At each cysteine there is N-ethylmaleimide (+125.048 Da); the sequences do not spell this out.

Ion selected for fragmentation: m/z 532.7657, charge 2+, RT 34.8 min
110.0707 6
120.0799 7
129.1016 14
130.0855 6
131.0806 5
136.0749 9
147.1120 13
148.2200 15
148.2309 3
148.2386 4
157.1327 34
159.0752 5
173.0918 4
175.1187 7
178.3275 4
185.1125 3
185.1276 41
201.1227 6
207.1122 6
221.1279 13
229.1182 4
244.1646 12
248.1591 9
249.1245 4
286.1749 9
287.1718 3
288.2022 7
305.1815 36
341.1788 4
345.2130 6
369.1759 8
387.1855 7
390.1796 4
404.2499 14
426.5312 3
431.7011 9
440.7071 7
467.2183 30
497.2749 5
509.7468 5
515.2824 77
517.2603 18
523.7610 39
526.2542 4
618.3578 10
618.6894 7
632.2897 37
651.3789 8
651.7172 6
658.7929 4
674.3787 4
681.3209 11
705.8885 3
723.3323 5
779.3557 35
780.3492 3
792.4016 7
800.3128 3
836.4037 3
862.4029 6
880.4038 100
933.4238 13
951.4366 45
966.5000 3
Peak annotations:
147.1120: y1
244.1646: y2
345.2130: y3
517.2603: y5
632.2897: y6
779.3557: y7
390.1796: y7++
880.4038: y8
440.7071: y8++
951.4366: y9
185.1276: b2
286.1749: b3
129.1016: y1-H2O
130.0855: y1-NH3
862.4029: y8-H2O
431.7011: y8-H2O++
933.4238: y9-H2O
467.2183: y9-H2O++
157.1327: a2
523.7610: precursor-H2O++
173.0918: internal-AT
221.1279: internal-TF-CO
249.1245: internal-TF
120.0799: imm. F
Shortlist:
1) IATFDGDTPK (99%)
Elemental formula: C47H73N11O17
Precursor mass error: -1.6 ppm
Explained intensity: 60%
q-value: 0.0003
Order taken from the database: G6-D7

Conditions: Species in the dataset: Yarrowia lipolytica and Rhodotorula toruloides. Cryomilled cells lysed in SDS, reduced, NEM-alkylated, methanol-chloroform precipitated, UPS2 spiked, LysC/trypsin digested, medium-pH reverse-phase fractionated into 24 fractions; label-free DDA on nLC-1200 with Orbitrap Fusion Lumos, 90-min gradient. Sample conditions: strain: IFO0880; material: cells; method: label-free data-dependent acquisition, Orbitrap Fusion Lumos. The protease used was trypsin. Note that fragmentation was by HCD.